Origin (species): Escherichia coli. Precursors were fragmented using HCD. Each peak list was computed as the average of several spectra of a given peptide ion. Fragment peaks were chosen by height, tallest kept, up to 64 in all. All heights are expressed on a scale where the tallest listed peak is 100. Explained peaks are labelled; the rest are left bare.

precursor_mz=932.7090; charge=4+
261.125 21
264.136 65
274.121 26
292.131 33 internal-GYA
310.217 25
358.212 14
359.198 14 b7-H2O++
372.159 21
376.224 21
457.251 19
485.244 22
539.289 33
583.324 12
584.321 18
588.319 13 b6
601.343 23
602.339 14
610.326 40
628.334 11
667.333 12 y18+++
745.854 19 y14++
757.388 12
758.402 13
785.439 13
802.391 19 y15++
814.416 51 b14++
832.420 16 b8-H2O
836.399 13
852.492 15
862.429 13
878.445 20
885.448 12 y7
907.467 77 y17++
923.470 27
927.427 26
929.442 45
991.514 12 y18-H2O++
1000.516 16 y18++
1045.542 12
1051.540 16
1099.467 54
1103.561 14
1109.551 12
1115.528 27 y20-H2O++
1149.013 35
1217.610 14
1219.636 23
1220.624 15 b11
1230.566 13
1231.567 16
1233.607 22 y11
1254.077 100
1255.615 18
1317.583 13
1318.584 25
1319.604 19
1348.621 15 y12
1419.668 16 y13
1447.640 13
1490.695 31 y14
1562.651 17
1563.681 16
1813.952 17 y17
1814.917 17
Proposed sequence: GKSALMFN[Deamidated]LQEPYFTWPLIAADGGYAFKYENGK (confidence 90%)
PTMs: deamidation on N8
Chemical formula: C176H251N39O49S
Theoretical neutral mass: 3726.8069 Da
Share of listed intensity explained: 30%
Backbone bonds with an ion: 11 of 32
Protein's organism: Escherichia coli
Residues whose order the peaks leave open: G1-M6, F7-E11, P12-F14, P17-L18, G23-A26, F27-K33